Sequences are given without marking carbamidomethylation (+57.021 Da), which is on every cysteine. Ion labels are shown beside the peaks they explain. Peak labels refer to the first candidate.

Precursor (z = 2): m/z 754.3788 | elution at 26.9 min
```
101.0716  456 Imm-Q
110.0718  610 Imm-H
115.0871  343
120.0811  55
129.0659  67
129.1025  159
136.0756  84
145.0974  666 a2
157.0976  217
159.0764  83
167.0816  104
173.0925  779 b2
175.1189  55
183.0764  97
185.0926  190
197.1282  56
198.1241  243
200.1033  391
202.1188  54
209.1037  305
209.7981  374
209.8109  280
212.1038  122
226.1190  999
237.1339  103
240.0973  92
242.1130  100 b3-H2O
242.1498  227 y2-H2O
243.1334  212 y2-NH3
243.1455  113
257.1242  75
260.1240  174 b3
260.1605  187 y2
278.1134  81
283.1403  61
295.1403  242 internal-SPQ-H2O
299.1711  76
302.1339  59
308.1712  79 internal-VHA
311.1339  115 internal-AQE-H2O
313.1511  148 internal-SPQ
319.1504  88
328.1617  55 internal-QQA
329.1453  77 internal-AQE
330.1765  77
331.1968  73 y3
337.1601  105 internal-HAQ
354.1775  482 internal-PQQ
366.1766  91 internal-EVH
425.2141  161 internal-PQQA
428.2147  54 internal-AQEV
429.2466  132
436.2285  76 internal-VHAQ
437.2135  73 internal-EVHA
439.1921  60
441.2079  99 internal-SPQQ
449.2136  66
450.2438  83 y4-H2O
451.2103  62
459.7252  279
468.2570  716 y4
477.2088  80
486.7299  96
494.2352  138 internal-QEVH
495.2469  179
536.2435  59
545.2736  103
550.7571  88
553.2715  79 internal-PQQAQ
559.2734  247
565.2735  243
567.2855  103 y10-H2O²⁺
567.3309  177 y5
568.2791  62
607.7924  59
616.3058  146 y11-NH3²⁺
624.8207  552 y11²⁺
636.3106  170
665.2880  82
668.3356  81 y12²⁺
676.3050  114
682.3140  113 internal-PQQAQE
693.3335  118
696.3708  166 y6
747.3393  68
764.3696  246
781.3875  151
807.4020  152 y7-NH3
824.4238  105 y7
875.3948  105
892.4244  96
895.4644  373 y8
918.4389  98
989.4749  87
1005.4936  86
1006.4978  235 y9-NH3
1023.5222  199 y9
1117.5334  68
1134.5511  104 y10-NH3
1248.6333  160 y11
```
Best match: TASPQQAQEVHAQL (99%)
Modifications: none
Elemental formula: C63H102N20O23
Theoretical neutral mass: 1506.7427 Da
Error: +0.3 ppm
Matched intensity: 52%
Neutral mass: 1506.743 Da
Termini: one end was not made by the enzyme

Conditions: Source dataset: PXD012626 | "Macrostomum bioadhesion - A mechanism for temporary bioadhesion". Sample from Macrostomum lignano. Sample details: strain: DV1. The proteins underwent trypsin digestion. MS2 spectra: HCD, acquired on Q Exactive.